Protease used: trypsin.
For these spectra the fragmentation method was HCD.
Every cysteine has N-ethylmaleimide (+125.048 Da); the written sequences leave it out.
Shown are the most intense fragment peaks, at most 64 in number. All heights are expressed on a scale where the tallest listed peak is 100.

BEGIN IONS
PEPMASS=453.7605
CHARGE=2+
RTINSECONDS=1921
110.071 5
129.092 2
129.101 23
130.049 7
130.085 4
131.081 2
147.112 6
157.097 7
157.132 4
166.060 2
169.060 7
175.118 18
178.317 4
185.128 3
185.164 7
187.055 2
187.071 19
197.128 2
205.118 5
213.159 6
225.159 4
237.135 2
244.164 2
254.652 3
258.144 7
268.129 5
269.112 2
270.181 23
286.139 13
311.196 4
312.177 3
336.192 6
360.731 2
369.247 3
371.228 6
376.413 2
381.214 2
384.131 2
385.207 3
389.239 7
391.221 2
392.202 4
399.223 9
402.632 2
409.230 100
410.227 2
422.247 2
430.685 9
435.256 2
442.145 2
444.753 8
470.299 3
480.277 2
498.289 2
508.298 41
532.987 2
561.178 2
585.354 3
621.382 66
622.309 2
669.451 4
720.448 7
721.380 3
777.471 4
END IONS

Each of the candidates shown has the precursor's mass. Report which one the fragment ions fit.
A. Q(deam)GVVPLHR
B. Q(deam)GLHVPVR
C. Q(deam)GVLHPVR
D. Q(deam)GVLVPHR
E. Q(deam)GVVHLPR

D, Q(deam)GVLVPHR.

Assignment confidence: firm
Fragment ions:
175.118: y1
312.177: y2
409.230: y3
508.298: y4
254.652: y4(2+)
621.382: y5
311.196: y5(2+)
720.448: y6
360.731: y6(2+)
777.471: y7
389.239: y7(2+)
187.071: b2
286.139: b3
399.223: b4
498.289: b5
391.221: y3-H2O
392.202: y3-NH3
169.060: b2-H2O
268.129: b3-H2O
269.112: b3-NH3
381.214: b4-H2O
480.277: b5-H2O
258.144: a3
371.228: a4
470.299: a5
444.753: precursor-H2O(2+)
129.101: int GV-CO
157.097: int GV
185.164: int VL-CO
197.128: int VP
213.159: int VL
270.181: int GVL
369.247: int GVLV
110.071: imm H